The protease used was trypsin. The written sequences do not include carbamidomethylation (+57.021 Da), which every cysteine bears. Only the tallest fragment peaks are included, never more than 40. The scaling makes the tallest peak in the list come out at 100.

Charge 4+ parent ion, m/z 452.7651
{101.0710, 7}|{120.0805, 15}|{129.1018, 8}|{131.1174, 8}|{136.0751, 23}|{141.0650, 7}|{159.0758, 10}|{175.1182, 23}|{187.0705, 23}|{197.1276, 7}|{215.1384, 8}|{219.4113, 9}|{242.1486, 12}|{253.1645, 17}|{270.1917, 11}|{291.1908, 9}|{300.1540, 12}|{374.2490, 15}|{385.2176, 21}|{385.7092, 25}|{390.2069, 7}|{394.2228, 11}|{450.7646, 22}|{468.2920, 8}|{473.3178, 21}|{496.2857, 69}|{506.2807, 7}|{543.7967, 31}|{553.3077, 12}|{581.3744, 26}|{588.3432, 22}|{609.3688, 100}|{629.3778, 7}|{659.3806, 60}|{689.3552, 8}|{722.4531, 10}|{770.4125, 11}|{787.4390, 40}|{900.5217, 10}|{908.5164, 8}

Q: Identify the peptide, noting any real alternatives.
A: LRPELLGEIQADVAKR (confident, 99%)

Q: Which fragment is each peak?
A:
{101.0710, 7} imm. Q|{120.0805, 15} ?|{129.1018, 8} ?|{131.1174, 8} ?|{136.0751, 23} ?|{141.0650, 7} ?|{159.0758, 10} internal-GE-CO|{175.1182, 23} y1|{187.0705, 23} internal-GE|{197.1276, 7} ?|{215.1384, 8} ?|{219.4113, 9} ?|{242.1486, 12} internal-IQ|{253.1645, 17} b2-NH3|{270.1917, 11} b2|{291.1908, 9} ?|{300.1540, 12} internal-LGE|{374.2490, 15} y3|{385.2176, 21} y7-H2O++|{385.7092, 25} y7-NH3++|{390.2069, 7} ?|{394.2228, 11} y7++|{450.7646, 22} y8++|{468.2920, 8} a4|{473.3178, 21} y4|{496.2857, 69} b4|{506.2807, 7} y9-H2O++|{543.7967, 31} y10++|{553.3077, 12} ?|{581.3744, 26} a5|{588.3432, 22} y5|{609.3688, 100} b5|{629.3778, 7} ?|{659.3806, 60} y6|{689.3552, 8} ?|{722.4531, 10} b6|{770.4125, 11} y7-NH3|{787.4390, 40} y7|{900.5217, 10} y8|{908.5164, 8} b8